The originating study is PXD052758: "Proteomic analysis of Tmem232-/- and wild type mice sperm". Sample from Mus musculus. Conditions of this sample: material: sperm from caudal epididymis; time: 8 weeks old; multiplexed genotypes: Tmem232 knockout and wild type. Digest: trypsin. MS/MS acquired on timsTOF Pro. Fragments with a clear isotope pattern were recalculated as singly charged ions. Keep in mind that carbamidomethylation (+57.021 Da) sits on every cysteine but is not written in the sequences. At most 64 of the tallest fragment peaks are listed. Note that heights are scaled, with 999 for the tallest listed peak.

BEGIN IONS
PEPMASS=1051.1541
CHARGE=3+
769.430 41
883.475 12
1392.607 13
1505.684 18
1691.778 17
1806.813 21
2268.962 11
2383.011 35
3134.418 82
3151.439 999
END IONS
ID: MKGQCEKCQEILSVDCSTNNPAQANLR (toss-up)
Measured neutral mass: 3150.440 Da
Fragment assignments:
y(7) 769.430
y(8) 883.475
b(11) 1392.607
b(12) 1505.684
b(14) 1691.778
b(15) 1806.813
b(19) 2268.962
b(20) 2383.011
prec 3151.439